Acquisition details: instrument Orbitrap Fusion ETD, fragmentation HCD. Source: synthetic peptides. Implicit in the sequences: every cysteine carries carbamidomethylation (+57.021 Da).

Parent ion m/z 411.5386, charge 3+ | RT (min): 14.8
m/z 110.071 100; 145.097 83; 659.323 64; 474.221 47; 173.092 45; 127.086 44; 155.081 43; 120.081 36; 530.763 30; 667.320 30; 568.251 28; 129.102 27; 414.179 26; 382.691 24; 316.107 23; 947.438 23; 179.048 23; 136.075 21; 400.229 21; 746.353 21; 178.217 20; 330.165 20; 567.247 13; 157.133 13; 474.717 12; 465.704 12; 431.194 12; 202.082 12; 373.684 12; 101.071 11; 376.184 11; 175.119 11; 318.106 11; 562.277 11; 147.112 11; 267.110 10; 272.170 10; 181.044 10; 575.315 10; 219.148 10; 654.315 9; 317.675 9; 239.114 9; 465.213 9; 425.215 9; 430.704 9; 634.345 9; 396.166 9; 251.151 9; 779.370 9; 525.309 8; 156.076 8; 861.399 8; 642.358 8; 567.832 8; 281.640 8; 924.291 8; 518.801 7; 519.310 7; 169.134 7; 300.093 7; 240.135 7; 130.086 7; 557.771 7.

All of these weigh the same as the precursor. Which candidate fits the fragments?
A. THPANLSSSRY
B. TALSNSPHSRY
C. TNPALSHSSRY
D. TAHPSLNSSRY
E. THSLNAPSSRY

Option B, TALSNSPHSRY.

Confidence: 0.99
Peak labels:
- immonium H, 110.07
- a2, 145.10
- y5, 659.32
- y8^2, 474.22
- b2, 173.09
- b2-H2O, 155.08
- y9^2, 530.76
- y8, 947.44
- immonium Y, 136.08
- y6, 746.35
- y5^2, 330.17
- y8^2+i, 474.72
- y8-NH3^2, 465.70
- int SN, 202.08
- y6^2, 373.68
- y4, 562.28
- b7-NH3, 654.32
- y8-H2O^2, 465.21
- y3, 425.22
- y7^2, 430.70
- y4^2, 281.64
- y10-NH3^2, 557.77